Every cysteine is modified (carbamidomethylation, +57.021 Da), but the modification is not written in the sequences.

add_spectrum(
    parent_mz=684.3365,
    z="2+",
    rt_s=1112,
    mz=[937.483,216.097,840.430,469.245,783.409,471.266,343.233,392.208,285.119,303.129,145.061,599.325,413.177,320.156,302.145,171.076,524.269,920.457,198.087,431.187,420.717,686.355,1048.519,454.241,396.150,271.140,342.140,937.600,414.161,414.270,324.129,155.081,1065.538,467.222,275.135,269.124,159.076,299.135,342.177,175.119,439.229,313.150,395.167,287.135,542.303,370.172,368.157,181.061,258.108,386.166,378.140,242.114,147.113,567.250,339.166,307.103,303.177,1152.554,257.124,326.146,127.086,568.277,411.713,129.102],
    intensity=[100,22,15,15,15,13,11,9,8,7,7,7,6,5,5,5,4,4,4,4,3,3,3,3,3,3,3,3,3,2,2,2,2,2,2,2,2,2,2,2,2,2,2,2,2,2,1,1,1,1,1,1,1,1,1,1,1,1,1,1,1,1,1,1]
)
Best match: SGASQPGPSGAPAQR, probability 99%
Elemental formula: C55H90N20O21 | Bonds covered: 12 of 14 | Protein: Reticulophagy regulator 3 (RETREG3, Q86VR2) | Observed mass: 1366.658 Da | Order taken from the database: S1-G2, P12-A13
Ions assigned: 127.086 is PG-CO internal | 145.061 is b2 | 155.081 is PG internal | 159.076 is AS internal | 175.119 is y1 | 198.087 is b3-H2O | 216.097 is b3 | 242.114 is GPS internal | 269.124 is ASQ-H2O internal | 275.135 is a4 | 285.119 is b4-H2O | 287.135 is ASQ internal | 299.135 is GPSG internal | 303.129 is b4 | 303.177 is y2 | 313.150 is SQP internal | 339.166 is PGPS internal | 370.172 is SQPG internal | 392.208 is y8^2 | 411.713 is y9-H2O^2 | 413.177 is b5-H2O | 414.161 is b5-NH3 | 420.717 is y9^2 | 431.187 is b5 | 454.241 is y4-NH3 | 467.222 is PGPSGA internal | 469.245 is y10^2 | 471.266 is y4 | 524.269 is y11-H2O^2 | 542.303 is y5 | 567.250 is b7-H2O | 568.277 is y12-NH3^2 | 599.325 is y6 | 686.355 is y7 | 783.409 is y8 | 840.430 is y9 | 920.457 is y10-NH3 | 937.483 is y10 | 1048.519 is y11-NH3 | 1065.538 is y11

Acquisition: The sample was sourced from Homo sapiens. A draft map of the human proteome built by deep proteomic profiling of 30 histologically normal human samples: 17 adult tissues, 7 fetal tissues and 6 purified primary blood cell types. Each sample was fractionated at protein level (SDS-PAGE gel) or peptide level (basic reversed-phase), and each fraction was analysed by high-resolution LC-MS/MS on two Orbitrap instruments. Experimental condition: clinical group: histologically normal; time: adult; material: B cells; extract: basic reversed-phase peptide fractionation; method: basic reversed-phase fractionation, LTQ Orbitrap Elite; fraction: 10. Dissociation method: HCD.